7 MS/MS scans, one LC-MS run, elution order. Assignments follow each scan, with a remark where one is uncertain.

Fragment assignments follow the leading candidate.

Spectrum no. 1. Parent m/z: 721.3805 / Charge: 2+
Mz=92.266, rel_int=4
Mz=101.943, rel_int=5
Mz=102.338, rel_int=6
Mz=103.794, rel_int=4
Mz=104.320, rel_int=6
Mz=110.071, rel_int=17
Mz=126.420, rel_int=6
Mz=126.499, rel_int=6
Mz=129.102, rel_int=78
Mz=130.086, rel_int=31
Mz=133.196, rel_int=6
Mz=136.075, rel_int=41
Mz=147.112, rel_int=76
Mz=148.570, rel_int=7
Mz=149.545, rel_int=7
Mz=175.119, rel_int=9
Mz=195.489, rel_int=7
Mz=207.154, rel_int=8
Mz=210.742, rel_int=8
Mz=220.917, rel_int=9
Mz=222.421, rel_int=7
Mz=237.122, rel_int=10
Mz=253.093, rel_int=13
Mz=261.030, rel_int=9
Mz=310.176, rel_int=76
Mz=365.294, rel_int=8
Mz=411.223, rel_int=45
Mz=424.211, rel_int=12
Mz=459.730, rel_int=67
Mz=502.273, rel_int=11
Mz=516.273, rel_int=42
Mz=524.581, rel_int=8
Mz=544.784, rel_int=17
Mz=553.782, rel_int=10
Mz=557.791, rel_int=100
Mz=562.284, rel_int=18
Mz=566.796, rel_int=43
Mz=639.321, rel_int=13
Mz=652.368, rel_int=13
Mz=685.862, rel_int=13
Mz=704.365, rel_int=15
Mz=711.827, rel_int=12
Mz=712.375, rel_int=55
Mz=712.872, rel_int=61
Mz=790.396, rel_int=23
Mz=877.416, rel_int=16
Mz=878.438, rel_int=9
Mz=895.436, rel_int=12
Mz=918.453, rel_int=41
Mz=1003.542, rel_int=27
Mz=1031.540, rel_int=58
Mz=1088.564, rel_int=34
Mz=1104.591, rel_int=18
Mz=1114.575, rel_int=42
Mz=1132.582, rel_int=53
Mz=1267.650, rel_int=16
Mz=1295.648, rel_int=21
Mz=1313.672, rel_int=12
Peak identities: no ion series assigned
Proposed sequence: not identified

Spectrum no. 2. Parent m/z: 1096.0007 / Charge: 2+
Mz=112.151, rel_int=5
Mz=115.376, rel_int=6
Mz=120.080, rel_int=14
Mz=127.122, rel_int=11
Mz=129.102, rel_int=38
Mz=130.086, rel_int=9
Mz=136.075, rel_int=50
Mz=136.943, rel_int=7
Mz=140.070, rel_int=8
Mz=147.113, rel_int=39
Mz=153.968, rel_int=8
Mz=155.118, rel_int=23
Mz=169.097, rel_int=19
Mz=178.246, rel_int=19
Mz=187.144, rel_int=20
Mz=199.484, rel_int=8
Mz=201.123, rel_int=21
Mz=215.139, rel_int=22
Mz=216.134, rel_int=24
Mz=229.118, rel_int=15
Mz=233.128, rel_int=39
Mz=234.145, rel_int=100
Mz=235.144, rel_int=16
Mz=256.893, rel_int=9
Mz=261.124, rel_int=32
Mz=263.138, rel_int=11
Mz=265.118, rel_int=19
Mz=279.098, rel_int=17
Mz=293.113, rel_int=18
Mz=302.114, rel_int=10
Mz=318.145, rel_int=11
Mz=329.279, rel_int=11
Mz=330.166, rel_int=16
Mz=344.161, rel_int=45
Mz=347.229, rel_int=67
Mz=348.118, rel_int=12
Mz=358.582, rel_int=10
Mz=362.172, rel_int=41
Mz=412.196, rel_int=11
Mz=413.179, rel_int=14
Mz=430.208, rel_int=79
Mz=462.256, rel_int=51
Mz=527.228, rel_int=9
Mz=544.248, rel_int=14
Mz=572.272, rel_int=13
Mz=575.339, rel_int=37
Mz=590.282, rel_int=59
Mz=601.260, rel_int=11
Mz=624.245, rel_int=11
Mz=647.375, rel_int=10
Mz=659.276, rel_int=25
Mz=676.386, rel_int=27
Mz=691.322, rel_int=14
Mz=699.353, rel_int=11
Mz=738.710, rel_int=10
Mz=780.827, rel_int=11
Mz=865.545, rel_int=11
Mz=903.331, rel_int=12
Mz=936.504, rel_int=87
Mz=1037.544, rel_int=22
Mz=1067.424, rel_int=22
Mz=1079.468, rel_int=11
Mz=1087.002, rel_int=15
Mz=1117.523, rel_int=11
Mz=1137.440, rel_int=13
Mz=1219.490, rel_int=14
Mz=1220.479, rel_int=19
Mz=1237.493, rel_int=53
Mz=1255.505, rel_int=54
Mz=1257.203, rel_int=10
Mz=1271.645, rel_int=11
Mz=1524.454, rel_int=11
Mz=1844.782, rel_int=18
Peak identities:
* 147.113 = y1
* 234.145 = y2
* 347.229 = y3
* 462.256 = y4
* 575.339 = y5
* 676.386 = y6
* 936.504 = y8
* 1037.544 = y9
* 1271.645 = y11
* 430.208 = b3
* 544.248 = b4
* 659.276 = b5
* 1067.424 = b8
* 1255.505 = b10
* 1844.782 = b15
* 129.102 = y1-H2O
* 130.086 = y1-NH3
* 412.196 = b3-H2O
* 413.179 = b3-NH3
* 527.228 = b4-NH3
* 903.331 = b7-NH3
* 1137.440 = b9-NH3
* 1237.493 = b10-H2O
* 216.134 = a2
* 1087.002 = p-H2O²⁺
* 187.144 = int. TL-CO
* 201.123 = int. LS
* 215.139 = int. TL
* 229.118 = int. LD
* 233.128 = int. PY-CO
* 261.124 = int. PY
* 265.118 = int. YT
* 330.166 = int. TLD
* 344.161 = int. TPY-H2O
* 362.172 = int. TPY
* 590.282 = int. PYTLD
* 120.080 = F immonium
* 136.075 = Y immonium
Proposed sequence: K(+58.01)GWNDC(+57.02)TFSTPYTLDLSK
Match probability: 0.50

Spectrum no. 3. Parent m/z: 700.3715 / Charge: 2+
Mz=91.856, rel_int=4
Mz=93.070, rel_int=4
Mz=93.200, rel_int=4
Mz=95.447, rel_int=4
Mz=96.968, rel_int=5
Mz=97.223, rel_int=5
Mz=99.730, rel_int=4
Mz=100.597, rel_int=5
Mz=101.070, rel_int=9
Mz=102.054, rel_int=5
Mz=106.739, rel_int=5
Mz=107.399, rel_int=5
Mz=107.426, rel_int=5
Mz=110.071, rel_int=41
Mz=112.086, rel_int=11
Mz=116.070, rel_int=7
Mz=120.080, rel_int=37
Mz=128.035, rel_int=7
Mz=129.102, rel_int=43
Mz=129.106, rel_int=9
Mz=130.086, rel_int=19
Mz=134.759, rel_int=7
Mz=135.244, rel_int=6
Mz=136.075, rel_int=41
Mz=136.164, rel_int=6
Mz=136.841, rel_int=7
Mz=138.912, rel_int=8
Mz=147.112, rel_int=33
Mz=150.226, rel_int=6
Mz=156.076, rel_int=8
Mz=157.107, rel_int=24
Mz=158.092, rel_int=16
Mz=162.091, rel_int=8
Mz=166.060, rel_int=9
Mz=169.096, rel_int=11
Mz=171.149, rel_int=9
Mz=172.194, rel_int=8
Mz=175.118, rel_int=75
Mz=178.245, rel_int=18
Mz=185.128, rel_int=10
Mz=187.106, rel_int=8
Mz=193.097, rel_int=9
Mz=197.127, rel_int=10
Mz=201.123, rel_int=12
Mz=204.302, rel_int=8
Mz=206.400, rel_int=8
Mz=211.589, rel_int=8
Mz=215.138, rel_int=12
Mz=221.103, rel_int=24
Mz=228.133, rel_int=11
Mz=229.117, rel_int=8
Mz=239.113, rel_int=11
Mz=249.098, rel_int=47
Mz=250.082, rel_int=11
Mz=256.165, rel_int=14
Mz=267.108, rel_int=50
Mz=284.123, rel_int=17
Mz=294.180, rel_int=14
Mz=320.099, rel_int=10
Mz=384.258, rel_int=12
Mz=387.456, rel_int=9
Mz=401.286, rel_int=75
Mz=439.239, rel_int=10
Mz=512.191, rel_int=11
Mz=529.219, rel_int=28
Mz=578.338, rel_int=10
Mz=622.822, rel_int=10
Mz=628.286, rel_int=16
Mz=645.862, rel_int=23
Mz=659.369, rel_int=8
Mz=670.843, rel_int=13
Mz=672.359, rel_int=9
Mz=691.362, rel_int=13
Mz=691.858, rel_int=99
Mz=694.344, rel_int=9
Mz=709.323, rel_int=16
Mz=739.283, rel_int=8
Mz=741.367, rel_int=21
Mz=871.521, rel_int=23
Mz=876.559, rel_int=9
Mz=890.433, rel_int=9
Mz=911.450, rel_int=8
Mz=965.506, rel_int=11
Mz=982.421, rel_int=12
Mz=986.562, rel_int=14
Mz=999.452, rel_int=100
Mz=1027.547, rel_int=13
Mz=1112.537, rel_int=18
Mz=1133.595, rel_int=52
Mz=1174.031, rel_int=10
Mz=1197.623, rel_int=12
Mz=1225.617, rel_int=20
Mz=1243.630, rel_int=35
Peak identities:
* 175.118 = y1
* 401.286 = y3
* 659.369 = y5
* 871.521 = y7
* 1243.630 = y10
* 529.219 = b4
* 628.286 = b5
* 741.367 = b6
* 999.452 = b8
* 1112.537 = b9
* 1225.617 = b10
* 157.107 = y1-H2O
* 158.092 = y1-NH3
* 384.258 = y3-NH3
* 512.191 = b4-NH3
* 982.421 = b8-NH3
* 1197.623 = a10
* 691.362 = p-H2O²⁺
* 691.858 = p-NH3²⁺
* 112.086 = R-NH3 immonium
Proposed sequence: RPC(+57.02)DVIE(+14.02)DILR
Match probability: 0.70
Other possibilities: RPC(+57.02)DVIED(+14.02)ILR - 0.15
Localization is not certain.

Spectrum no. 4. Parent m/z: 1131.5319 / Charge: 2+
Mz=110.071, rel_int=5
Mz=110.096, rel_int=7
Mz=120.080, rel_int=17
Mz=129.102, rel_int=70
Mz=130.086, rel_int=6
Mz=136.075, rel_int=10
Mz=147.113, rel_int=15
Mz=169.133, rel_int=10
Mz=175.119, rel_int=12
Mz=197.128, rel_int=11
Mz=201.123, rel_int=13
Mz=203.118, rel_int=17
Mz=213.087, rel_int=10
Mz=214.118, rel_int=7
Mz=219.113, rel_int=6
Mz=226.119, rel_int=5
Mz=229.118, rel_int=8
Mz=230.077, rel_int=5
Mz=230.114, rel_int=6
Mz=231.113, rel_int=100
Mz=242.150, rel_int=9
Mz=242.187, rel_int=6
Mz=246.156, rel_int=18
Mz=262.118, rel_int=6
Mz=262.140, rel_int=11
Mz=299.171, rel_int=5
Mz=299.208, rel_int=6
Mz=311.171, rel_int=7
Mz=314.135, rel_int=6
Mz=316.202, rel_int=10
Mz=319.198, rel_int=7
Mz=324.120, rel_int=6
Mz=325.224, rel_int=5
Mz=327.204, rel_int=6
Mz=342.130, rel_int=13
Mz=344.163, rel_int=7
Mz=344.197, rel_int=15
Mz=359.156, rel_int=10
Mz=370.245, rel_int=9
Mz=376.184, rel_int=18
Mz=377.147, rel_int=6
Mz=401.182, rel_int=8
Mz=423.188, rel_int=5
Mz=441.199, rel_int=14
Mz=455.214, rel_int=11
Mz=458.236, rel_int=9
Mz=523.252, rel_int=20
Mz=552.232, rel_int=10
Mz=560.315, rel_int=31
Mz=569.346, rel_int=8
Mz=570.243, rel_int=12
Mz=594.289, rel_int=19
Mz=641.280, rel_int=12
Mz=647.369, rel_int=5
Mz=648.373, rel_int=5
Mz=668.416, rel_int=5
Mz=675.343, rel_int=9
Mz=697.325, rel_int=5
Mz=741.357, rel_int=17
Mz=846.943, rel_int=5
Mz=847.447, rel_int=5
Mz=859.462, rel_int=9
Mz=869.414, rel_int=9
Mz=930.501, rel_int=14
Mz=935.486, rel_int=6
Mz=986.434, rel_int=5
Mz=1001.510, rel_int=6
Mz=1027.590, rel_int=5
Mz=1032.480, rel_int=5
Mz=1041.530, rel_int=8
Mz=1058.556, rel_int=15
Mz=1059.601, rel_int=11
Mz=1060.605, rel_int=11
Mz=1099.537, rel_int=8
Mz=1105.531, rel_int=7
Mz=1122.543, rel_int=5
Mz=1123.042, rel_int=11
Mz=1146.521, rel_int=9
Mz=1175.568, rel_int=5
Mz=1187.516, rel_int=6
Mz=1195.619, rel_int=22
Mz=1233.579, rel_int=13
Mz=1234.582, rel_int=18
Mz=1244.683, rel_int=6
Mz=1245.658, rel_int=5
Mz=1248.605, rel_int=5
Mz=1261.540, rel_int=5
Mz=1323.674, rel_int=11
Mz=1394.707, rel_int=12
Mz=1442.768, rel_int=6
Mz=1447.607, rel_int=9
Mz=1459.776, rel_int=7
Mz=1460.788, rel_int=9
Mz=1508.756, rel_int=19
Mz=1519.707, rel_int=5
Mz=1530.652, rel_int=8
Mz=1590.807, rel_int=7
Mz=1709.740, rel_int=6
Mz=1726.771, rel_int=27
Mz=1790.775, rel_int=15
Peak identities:
* 147.113 = y1
* 262.140 = y2
* 376.184 = y3
* 523.252 = y4
* 594.289 = y5
* 741.357 = y6
* 869.414 = y7
* 1032.480 = y8
* 1146.521 = y9
* 1261.540 = y10
* 1447.607 = y12
* 1790.775 = y15
* 231.113 = b2
* 344.197 = b3
* 569.346 = b5
* 668.416 = b6
* 1001.510 = b9
* 697.325 = b12²⁺
* 129.102 = y1-H2O
* 130.086 = y1-NH3
* 359.156 = y3-NH3
* 1530.652 = y13-CH4SO
* 1726.771 = y15-CH4SO
* 203.118 = a2
* 316.202 = a3
* 1099.537 = p-CH4SO²⁺
* 299.208 = int. GIK
* 325.224 = int. KPV
* 344.163 = int. PVM(+15.99)
* 377.147 = int. FND
* 120.080 = F immonium
* 136.075 = Y immonium
Proposed sequence: (+26.02)-FGIKPVM(+15.99)GEDNYQFAFNDK
Match probability: 0.90
Residues whose order the peaks leave open: F1-G2, G8-E9

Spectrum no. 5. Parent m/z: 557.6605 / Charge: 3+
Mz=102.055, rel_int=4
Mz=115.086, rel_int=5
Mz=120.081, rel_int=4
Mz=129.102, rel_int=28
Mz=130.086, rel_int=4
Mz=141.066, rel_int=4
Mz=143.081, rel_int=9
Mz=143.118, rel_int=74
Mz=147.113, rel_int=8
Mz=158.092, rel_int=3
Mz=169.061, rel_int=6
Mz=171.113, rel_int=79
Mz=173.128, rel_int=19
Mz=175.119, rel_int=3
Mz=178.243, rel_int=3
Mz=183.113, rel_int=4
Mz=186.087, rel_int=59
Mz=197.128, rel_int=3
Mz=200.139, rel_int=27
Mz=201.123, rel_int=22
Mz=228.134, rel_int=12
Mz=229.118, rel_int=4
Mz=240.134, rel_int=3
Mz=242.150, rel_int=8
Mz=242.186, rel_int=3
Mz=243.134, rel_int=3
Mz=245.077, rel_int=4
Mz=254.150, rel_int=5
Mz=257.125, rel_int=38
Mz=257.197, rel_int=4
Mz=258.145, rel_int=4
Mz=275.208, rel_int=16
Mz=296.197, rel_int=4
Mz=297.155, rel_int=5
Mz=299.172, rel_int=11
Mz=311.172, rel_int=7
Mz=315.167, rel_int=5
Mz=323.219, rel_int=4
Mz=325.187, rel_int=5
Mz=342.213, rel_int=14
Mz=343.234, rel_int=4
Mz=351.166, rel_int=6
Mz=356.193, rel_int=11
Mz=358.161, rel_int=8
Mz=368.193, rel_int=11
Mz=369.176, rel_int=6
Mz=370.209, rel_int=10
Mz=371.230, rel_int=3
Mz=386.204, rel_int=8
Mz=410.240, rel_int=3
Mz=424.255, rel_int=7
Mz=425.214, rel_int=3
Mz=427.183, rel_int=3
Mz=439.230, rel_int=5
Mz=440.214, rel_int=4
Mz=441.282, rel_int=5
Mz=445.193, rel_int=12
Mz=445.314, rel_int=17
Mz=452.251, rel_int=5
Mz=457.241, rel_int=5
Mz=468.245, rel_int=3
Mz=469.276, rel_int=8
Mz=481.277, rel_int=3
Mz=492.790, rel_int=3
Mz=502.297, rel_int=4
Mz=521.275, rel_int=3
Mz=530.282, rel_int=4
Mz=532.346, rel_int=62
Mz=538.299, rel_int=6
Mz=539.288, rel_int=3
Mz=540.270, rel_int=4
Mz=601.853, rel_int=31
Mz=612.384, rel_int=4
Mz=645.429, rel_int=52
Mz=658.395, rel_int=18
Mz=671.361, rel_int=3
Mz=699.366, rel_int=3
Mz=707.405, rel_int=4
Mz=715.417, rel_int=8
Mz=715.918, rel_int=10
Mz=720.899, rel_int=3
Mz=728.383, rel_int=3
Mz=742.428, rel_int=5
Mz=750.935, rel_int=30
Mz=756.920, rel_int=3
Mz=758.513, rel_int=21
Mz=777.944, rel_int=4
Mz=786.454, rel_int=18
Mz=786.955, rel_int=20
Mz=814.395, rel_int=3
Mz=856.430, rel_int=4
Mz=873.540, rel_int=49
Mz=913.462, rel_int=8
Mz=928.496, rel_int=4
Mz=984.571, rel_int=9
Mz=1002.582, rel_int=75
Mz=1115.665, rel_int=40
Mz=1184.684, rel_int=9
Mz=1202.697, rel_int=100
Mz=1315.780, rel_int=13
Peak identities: no ion series assigned
Proposed sequence: no reliable match

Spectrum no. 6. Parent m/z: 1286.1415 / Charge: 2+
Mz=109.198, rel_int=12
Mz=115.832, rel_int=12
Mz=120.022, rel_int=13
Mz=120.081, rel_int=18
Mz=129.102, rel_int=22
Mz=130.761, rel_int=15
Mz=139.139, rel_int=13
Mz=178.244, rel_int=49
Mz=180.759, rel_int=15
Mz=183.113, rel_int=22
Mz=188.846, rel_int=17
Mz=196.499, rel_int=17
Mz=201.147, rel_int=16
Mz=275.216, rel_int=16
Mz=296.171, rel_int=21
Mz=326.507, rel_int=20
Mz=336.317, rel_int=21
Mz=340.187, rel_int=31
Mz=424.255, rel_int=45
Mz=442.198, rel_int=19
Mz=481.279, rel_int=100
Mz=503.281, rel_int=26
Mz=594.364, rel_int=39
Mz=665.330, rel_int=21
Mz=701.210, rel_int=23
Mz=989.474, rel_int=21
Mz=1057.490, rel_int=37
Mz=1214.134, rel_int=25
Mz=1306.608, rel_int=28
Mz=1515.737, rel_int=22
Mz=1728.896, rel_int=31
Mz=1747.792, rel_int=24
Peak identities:
* 1057.490 = y9
* 1515.737 = y13
* 989.474 = y17²⁺
* 183.113 = b2
* 424.255 = b4
* 481.279 = b5
* 594.364 = b6
* 129.102 = y1-H2O
* 120.081 = F immonium
Proposed sequence: (+26.02)-VGLQGIIDAYLGKC(+57.02)PESFTYEGK
Match probability: 0.40

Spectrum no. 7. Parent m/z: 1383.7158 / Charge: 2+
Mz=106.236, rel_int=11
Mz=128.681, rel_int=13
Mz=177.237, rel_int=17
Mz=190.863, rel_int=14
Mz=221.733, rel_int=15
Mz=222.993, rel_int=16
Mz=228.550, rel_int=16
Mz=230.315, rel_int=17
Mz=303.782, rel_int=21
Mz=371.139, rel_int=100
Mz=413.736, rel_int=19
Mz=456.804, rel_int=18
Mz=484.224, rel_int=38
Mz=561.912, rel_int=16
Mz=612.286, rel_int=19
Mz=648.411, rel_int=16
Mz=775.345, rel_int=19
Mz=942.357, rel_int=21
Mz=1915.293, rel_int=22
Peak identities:
* 648.411 = y5
* 371.139 = b3
* 484.224 = b4
* 612.286 = b5
* 775.345 = b6
Proposed sequence: C(+57.02)VQ(-17.03)IQYPTATGAGFNSIIDVLLM(+15.99)KK
Match probability: 0.40

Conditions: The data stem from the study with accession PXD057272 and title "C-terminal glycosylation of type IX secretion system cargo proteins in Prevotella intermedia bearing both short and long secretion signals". Species: Prevotella intermedia ATCC 25611 = DSM 20706. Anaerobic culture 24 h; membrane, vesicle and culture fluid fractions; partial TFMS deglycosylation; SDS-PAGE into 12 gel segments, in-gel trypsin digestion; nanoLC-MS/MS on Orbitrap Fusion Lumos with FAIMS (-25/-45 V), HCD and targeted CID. Experimental condition: strain: ATCC 25611; medium: brain-heart infusion and tryptic soy broth with hemin, vitamin K and cysteine; time: 24 h growth. Proteolysis: trypsin. The mass spectrometer was Orbitrap Fusion Lumos.